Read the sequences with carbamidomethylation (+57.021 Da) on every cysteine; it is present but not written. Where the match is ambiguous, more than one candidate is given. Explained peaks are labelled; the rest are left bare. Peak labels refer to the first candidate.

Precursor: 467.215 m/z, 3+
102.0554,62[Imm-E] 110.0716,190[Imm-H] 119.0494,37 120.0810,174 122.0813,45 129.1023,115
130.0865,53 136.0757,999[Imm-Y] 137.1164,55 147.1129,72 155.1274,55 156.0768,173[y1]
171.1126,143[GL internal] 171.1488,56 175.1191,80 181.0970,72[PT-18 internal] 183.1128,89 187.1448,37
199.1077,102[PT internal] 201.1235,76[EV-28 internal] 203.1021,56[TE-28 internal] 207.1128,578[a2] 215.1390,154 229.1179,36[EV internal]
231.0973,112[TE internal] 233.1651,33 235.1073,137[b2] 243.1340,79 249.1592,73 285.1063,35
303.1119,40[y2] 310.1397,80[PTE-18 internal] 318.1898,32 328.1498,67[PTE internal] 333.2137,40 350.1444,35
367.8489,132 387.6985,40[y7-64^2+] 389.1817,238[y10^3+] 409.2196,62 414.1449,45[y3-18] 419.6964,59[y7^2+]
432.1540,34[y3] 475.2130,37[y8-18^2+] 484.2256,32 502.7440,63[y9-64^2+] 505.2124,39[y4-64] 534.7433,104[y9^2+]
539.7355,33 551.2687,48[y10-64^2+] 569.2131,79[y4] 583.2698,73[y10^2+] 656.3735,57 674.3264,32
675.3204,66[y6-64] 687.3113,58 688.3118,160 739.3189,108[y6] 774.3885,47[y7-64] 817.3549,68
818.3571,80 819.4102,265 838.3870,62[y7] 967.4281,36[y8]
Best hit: YAPTEVGLHEM[+15.9949]H [99%]
Mods: oxidation on M11
Chemical formula: C61H90N16O20S
Monoisotopic mass: 1398.6238 Da
Organism: Homo sapiens
Measured neutral mass: 1398.623 Da
Order taken from the database: Y1-A2, G7-L8

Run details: Sample source (organism): Homo sapiens. Sample details: material: prostate tissue, FFPE radical prostatectomy; method: Super-SILAC spike-in standard, Q Exactive; extract: whole cell protein extract, FASP digest, SAX fractionation. Note that fragmentation was by HCD.